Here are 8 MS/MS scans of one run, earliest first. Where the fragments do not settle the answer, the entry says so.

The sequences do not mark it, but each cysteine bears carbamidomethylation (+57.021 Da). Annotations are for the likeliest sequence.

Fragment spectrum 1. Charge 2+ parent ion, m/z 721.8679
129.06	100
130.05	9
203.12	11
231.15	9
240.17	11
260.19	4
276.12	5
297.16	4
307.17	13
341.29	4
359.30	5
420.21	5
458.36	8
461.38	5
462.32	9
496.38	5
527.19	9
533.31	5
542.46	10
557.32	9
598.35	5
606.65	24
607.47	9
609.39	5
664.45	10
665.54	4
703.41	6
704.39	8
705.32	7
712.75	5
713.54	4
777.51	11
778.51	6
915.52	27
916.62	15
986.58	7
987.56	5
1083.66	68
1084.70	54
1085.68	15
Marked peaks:
| m/z | ion |
|---|---|
| 129.06 | y1-H2O |
| 203.12 | a2 |
| 231.15 | b2 |
| 307.17 | y2 |
| 341.29 | b3-H2O |
| 359.30 | b3 |
| 420.21 | y3 |
| 458.36 | y7++ |
| 527.19 | b5 |
| 542.46 | y9++ |
| 557.32 | y4 |
| 606.65 | y10++ |
| 704.39 | y5 |
| 915.52 | y7 |
| 916.62 | y7 13C |
| 986.58 | y8 |
| 987.56 | y8 13C |
| 1083.66 | y9 |
| 1084.70 | y9 13C |
Leading candidate: TEKPAPNFHLCK at M+1
Reliability: confident, 99%
Not ruled out: n/a
Theoretical neutral mass: 1440.7184 Da | Residues whose order the peaks leave open: T1-E2, P6-N7, C11-K12

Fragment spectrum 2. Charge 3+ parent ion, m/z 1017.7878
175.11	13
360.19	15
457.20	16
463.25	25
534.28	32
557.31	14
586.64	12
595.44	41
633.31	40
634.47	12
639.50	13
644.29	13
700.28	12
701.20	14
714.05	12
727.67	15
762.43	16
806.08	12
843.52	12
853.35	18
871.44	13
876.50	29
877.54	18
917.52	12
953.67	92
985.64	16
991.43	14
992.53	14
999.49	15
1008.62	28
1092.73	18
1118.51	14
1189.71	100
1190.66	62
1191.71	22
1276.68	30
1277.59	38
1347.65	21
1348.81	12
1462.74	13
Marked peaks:
| m/z | ion |
|---|---|
| 175.11 | y1 |
| 360.19 | b4 |
| 457.20 | b5 |
| 463.25 | y4 |
| 534.28 | y5 |
| 557.31 | a6 |
| 595.44 | y11++ |
| 633.31 | y6 |
| 634.47 | y6 13C |
| 700.28 | b7 |
| 762.43 | y7 |
| 876.50 | y8 |
| 877.54 | y8 13C |
| 991.43 | y9 |
| 1189.71 | y11 |
| 1190.66 | y11 13C |
| 1276.68 | y12 |
| 1347.65 | y13 |
| 1348.81 | y13 13C |
| 1462.74 | y14 |
Leading candidate: TSNGPQN[Deamidated]GKETLEETDASPTDNEVASNSR at M+2
Reliability: leaning, 80%
Not ruled out: n/a

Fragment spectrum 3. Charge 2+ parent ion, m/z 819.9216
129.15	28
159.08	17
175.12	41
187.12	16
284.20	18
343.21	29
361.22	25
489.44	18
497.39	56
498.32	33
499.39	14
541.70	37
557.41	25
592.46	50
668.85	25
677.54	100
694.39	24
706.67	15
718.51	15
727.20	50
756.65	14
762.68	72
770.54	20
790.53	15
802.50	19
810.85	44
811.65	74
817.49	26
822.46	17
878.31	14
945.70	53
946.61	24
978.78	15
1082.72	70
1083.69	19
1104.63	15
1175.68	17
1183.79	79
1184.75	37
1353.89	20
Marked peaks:
| m/z | ion |
|---|---|
| 175.12 | y1 |
| 187.12 | b2 |
| 343.21 | b4 |
| 361.22 | y2 |
| 489.44 | y3 |
| 541.70 | y8++ |
| 557.41 | b6 |
| 592.46 | y9++ |
| 677.54 | y11++ |
| 694.39 | b7 |
| 727.20 | y12++ |
| 762.68 | y13++ |
| 810.85 | parent-H2O++ |
| 817.49 | y6 |
| 822.46 | b8 |
| 945.70 | y7 |
| 946.61 | y7 13C |
| 1082.72 | y8 |
| 1083.69 | y8 13C |
| 1183.79 | y9 |
| 1184.75 | y9 13C |
| 1353.89 | y11 |
Leading candidate: N[Deamidated]AVGITHQNTLQWR
Reliability: confident, 98%
Not ruled out: n/a
Theoretical neutral mass: 1637.8274 Da | From protein: Micronemal protein 1 (MIC1, O00834) | Protein positions: 71-84 | Residues whose order the peaks leave open: N9-L11

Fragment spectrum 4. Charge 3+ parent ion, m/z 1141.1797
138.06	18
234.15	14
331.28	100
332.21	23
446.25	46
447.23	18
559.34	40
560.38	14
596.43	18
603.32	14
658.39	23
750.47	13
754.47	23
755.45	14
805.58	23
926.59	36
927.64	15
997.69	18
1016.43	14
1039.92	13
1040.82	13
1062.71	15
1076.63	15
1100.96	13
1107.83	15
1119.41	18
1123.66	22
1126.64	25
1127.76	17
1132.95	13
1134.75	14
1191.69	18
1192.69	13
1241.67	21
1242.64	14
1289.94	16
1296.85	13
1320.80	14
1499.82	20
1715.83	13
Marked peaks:
| m/z | ion |
|---|---|
| 234.15 | y2 |
| 331.28 | y3 |
| 446.25 | y4 |
| 447.23 | y4 13C |
| 559.34 | y5 |
| 560.38 | y5 13C |
| 596.43 | b6 |
| 658.39 | y6 |
| 750.47 | b15++ |
| 754.47 | b8 |
| 755.45 | b8 13C |
| 805.58 | y7 |
| 926.59 | b10 |
| 927.64 | b10 13C |
| 997.69 | b11 |
| 1062.71 | y9 |
| 1126.64 | b12 |
| 1127.76 | b12 13C |
| 1191.69 | y10 |
| 1192.69 | y10 13C |
| 1241.67 | b13 |
| 1242.64 | b13 13C |
| 1296.85 | y22-H2O++ |
| 1320.80 | y11 |
| 1499.82 | b15 |
| 1715.83 | b17 |
Leading candidate: RPTAGISAGDAEDEESEEQQEEEQFVLDPSK at M+1
Reliability: confident, 99%
Not ruled out: n/a
Theoretical neutral mass: 3419.5125 Da | From protein: Uncharacterized protein (TGME49_291690, S8GI13) | Protein positions: 241-271 | Residues whose order the peaks leave open: R1-I6, S7-A8, G9-D10, S16-E17, E18-Q20, E23-Q24, S30-K31

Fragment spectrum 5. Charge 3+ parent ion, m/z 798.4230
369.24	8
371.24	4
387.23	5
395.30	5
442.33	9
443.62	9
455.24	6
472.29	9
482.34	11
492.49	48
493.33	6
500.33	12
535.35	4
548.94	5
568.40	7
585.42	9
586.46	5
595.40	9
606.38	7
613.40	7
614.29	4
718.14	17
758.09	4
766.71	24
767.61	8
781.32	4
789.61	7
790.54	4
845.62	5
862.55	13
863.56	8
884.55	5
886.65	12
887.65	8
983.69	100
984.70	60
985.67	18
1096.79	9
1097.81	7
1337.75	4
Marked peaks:
| m/z | ion |
|---|---|
| 395.30 | y3 |
| 568.40 | b12-H2O++ |
| 595.40 | b6 |
| 718.14 | y12++ |
| 766.71 | y13++ |
| 862.55 | b9 |
| 863.56 | b9 13C |
| 884.55 | y7 |
| 886.65 | b17++ |
| 1337.75 | y11 |
Leading candidate: KQPPSGPVAPPPNEIN[Deamidated]FQVFTK
Reliability: tentative, 60%
Not ruled out: KQPPSGPVAPPPN[Deamidated]EINFQVFTK, doubtful, 15%; KQPPSGPVAPPPNEINFQ[Deamidated]VFTK, doubtful, 5%
The doubt is over which residue is modified.

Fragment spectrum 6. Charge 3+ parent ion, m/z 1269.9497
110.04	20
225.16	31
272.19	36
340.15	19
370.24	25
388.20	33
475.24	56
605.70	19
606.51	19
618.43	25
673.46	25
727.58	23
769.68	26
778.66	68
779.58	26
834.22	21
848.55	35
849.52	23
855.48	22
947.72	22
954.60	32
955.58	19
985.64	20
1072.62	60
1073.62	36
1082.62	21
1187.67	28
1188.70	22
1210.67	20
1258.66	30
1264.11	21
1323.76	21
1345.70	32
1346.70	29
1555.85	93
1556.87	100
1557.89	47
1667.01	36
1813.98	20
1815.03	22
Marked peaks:
| m/z | ion |
|---|---|
| 110.04 | imm H |
| 272.19 | y2 |
| 370.24 | b3-H2O |
| 388.20 | b3 |
| 475.24 | b4 |
| 618.43 | y5 |
| 673.46 | y12++ |
| 778.66 | y14++ |
| 848.55 | y7 |
| 849.52 | y7 13C |
| 855.48 | b8 |
| 947.72 | b17++ |
| 954.60 | b9 |
| 955.58 | b9 13C |
| 985.64 | y8 |
| 1072.62 | y9 |
| 1073.62 | y9 13C |
| 1082.62 | b10 |
| 1187.67 | y10 |
| 1188.70 | y10 13C |
| 1210.67 | b11 |
| 1258.66 | y11 |
| 1323.76 | b12 |
| 1345.70 | y12 |
| 1346.70 | y12 13C |
| 1555.85 | y14 |
| 1556.87 | y14 13C |
| 1813.98 | y16 |
| 1815.03 | y16 13C |
Leading candidate: YSHSPSPVVQQIEIEQAVEEPLSADSHTEQAFPR at M+2
Reliability: confident, 98%
Not ruled out: n/a
Theoretical neutral mass: 3804.8231 Da | From protein: Uncharacterized protein (TGRH88_044230, A0A7J6K067) | Protein positions: 6549-6582 | Residues whose order the peaks leave open: Y1-H3, P5-V8, E13-A17, P21-L22, T28-E29, Q30-F32, P33-R34

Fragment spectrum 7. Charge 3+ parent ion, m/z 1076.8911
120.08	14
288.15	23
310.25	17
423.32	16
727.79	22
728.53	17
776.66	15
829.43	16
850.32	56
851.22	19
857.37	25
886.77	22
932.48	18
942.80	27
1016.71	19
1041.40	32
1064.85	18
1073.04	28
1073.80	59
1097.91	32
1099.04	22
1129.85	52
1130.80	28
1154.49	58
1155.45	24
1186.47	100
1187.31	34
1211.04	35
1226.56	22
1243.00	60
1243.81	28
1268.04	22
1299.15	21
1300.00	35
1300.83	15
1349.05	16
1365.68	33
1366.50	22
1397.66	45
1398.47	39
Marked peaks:
| m/z | ion |
|---|---|
| 120.08 | imm F |
| 288.15 | b3 |
| 727.79 | y14++ |
| 850.32 | y16++ |
| 857.37 | b8 |
| 942.80 | y18++ |
| 1073.04 | y20++ |
| 1129.85 | y21++ |
| 1186.47 | y22++ |
| 1243.00 | y23++ |
| 1299.15 | y24++ |
| 1349.05 | y25++ |
| 1397.66 | y26++ |
Leading candidate: GDDFPVLILLNM[Oxidation]NAPFPASRPQVASEVSAR at M+1
Reliability: leaning, 80%
Not ruled out: n/a

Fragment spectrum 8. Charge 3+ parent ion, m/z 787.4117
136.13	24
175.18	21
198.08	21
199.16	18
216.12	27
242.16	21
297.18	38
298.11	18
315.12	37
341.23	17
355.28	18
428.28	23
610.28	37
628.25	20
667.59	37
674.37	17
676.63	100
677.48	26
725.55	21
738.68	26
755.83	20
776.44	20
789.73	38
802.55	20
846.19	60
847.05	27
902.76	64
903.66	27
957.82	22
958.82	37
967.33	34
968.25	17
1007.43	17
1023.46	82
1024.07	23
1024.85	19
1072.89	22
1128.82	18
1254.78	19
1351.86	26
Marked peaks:
| m/z | ion |
|---|---|
| 175.18 | y1 |
| 198.08 | b2-H2O |
| 216.12 | b2 |
| 297.18 | b3-H2O |
| 315.12 | b3 |
| 428.28 | b4 |
| 667.59 | y11++ |
| 789.73 | y13++ |
| 846.19 | y14++ |
| 902.76 | y15++ |
| 1023.46 | y17++ |
| 1072.89 | y18++ |
Leading candidate: NTVLQILEDEGLELSKECIR at M+1
Reliability: fairly confident, 90%
Not ruled out: n/a
Theoretical neutral mass: 2358.2101 Da | From protein: Uncharacterized protein (TGME49_253600, S8FDP2) | Protein positions: 563-582 | Residues whose order the peaks leave open: N1-T2, E8-D9, E10-I19

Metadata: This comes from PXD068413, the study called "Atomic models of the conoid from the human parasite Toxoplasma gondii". Organism: Toxoplasma gondii. Protease used: trypsin. Mass spectrometer: Orbitrap Eclipse. Fragment m/z values are accurate only to about 0.5.